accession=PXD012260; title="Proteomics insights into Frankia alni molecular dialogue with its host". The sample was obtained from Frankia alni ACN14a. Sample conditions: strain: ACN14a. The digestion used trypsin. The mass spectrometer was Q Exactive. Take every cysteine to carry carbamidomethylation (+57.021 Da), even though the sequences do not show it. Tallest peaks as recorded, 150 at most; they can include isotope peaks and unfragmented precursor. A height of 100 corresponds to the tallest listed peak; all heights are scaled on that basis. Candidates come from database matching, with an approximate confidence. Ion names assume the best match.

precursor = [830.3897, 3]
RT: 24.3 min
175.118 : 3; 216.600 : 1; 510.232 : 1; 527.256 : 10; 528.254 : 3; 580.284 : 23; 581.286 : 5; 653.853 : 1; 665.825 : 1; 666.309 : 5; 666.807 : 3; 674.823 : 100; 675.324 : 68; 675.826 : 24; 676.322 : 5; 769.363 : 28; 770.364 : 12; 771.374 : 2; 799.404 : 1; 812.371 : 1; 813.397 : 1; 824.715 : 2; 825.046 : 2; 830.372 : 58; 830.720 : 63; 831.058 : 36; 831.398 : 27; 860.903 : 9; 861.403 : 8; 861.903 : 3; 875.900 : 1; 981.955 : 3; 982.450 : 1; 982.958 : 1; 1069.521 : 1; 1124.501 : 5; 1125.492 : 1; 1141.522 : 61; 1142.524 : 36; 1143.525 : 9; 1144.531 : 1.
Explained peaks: {"175.12": "y(1)", "769.36": "y(7)", "674.82": "y(13)++", "981.96": "y(19)++", "527.26": "b(5)", "1141.52": "b(11)", "860.90": "b(17)++", "666.31": "y(13)-NH3++", "510.23": "b(5)-NH3", "1124.50": "b(11)-NH3", "824.72": "p-NH3+++", "580.28": "int. PPRGGD", "528.25": "b(5) 13C", "581.29": "int. PPRGGD 13C", "666.81": "y(13)-NH3++ 13C", "675.32": "y(13)++ 13C", "675.83": "y(13)++ 13C2", "676.32": "y(13)++ 13C3", "770.36": "y(7) 13C", "771.37": "y(7) 13C2", "825.05": "p-NH3+++ 13C", "861.40": "b(17)++ 13C", "861.90": "b(17)++ 13C2", "982.45": "y(19)++ 13C", "982.96": "y(19)++ 13C2", "1142.52": "b(11) 13C", "1143.53": "b(11) 13C2", "1144.53": "b(11) 13C3"}
Top candidate: RSPADQSNVADPPRGGDPYGGYGR - 60%
Observed mass: 2488.147 Da